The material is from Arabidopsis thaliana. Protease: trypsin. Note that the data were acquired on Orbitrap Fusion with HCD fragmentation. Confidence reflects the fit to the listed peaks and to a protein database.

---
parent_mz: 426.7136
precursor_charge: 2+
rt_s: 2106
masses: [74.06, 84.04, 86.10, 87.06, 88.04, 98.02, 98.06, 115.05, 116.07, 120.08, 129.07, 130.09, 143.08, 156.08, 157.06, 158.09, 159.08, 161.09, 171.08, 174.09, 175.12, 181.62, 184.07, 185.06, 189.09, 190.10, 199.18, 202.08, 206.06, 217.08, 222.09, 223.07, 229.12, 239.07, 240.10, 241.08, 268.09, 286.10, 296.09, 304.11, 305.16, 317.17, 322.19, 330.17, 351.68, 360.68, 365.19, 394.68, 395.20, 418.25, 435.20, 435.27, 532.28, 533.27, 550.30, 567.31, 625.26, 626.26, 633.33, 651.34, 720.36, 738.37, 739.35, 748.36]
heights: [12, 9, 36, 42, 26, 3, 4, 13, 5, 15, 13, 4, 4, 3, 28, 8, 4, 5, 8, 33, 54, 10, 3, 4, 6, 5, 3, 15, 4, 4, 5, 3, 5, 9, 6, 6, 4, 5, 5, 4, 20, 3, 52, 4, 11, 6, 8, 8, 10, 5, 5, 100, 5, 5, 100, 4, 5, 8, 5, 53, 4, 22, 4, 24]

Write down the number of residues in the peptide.
It contains 7 residues.

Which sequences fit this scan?
NSTDLFR
Confidence: 0.99

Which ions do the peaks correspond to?
550.30 (y4); 435.27 (y3); 175.12 (y1); 651.34 (y5); 322.19 (y2); 87.06 (a1); 86.10 (immonium L/I); 174.09 (a2); 88.04 (immonium D); 738.37 (y6); 305.16 (y2-NH3); 120.08 (immonium F); 202.08 (b2); 74.06 (immonium T); 171.08 (internal-ST-H2O); 158.09 (y1-NH3); 189.09 (internal-ST); 360.68 (y6-H2O++); 229.12 (internal-DL); 533.27 (y4-NH3); 633.33 (y5-H2O); 161.09 (internal-ST-CO); 286.10 (b3-NH3); 418.25 (y3-NH3); 532.28 (y4-H2O); 185.06 (b2-NH3); 330.17 (internal-TDL); 720.36 (y6-H2O); 304.11 (internal-STD); 217.08 (internal-TD); 317.17 (y5-H2O++); 184.07 (b2-H2O)

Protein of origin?
CAAX prenyl protease 1 homolog (FACE1, Q8RX88), residues 317 to 323; it is shared, with other genes numbering 1.

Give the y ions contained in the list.
y1, y2, y3, y4, y5 and y6.

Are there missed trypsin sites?
No missed sites.